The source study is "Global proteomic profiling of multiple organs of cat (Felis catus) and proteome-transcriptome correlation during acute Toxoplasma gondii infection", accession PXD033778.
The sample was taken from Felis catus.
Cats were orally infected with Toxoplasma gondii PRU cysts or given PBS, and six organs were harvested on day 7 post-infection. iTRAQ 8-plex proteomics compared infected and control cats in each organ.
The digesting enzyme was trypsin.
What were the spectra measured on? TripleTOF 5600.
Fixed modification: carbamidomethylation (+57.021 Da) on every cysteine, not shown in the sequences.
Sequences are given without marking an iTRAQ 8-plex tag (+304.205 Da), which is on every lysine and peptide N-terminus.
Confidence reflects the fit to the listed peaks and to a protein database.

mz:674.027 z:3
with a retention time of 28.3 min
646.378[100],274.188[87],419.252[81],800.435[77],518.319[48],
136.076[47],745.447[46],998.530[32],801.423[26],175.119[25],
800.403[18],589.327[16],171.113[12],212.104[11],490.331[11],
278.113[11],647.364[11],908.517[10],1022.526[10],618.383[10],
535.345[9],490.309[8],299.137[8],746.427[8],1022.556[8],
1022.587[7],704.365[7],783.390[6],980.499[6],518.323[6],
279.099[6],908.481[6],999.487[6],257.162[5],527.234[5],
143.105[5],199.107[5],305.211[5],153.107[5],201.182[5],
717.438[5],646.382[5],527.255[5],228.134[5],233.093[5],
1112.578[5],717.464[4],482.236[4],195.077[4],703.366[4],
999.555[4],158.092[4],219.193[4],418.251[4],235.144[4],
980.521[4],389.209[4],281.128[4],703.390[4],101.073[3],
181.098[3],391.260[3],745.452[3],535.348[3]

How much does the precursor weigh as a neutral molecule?
Using (m/z − 1.00728) × 3, the mass is 2019.059 Da.

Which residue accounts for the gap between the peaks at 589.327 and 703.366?
The gap comes to 114.039. The residue that fits is asparagine (N), residue mass 114.043.

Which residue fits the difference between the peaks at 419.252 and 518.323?
The spacing comes out at 99.071. That corresponds to valine (V), residue mass 99.068.

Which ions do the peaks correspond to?
274.188 (y2), 419.252 (b1), 800.435 (y7), 136.076 (immonium Y), 998.530 (y9), 801.423 (y14++), 175.119 (y1), 589.327 (y5), 171.113 (internal PT-CO), 212.104 (internal NP), 490.331 (a2), 278.113 (internal YN), 908.517 (b5), 618.383 (a3), 299.137 (internal PNS), 1022.556 (b6), 783.390 (y7-NH3), 518.323 (b2), 257.162 (y2-NH3), 199.107 (internal PT), 305.211 (whole tag), 646.382 (b3), 228.134 (internal VQ), 1112.578 (y10), 703.366 (y6), 158.092 (y1-NH3), 980.521 (y9-H2O), 389.209 (y3), 181.098 (internal PT-H2O), 391.260 (a1), 745.452 (b4)

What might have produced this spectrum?
NVQVYNPTPNSLDVR, 0.99

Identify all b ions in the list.
b1, b2, b3, b4, b5 and b6.

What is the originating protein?
Collagen type XII alpha 1 chain (COL12A1, A0ABI7XGY5), residues 1938 to 1952.